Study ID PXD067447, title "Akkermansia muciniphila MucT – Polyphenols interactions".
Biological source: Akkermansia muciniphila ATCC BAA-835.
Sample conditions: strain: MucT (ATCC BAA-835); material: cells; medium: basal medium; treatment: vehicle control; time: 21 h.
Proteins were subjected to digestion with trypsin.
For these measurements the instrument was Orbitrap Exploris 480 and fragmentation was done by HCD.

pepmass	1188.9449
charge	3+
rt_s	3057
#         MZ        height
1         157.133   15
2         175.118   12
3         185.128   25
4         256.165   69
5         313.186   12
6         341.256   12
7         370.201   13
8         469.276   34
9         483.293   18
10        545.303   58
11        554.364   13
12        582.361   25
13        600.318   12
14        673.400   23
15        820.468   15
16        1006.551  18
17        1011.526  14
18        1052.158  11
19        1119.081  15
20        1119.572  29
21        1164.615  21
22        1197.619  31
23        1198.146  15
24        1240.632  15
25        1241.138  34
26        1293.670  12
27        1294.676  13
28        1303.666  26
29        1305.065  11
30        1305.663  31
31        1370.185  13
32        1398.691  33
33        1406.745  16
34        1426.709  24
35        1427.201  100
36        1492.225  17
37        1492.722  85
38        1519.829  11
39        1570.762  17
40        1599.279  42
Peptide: ALAIGGVMGGEESGVTDATTDIILESAWFKPSSVR - probable, 90%
Mods: none | Formula: C156H250N40O53S | Theoretical neutral mass: 3563.7818 Da | Backbone bonds with an ion: 16 of 34 | Protein: Phenylalanine--tRNA ligase beta subunit (pheT, B2UP38) | Location: 311-345 | Organism: Akkermansia muciniphila | Measured neutral mass: 3563.813 Da | Order not fixed by the main ion series: A1-L2, I4-G6, G9-E12, S13-V15, T16-I22, S26-A27, P31-V34
What each peak is: 157.133 [a2]; 175.118 [y1]; 185.128 [b2]; 256.165 [b3]; 313.186 [KPS internal]; 483.293 [b6]; 545.303 [y5]; 554.364 [a7]; 582.361 [b7]; 673.400 [y6]; 820.468 [y7]; 1006.551 [y8]; 1119.081 [y20++]; 1164.615 [y10]; 1240.632 [y23++]; 1241.138 [y23++ isotope]; 1293.670 [y11]; 1294.676 [y11 isotope]; 1406.745 [y12]; 1426.709 [y27++]; 1492.225 [y28++]; 1519.829 [y13]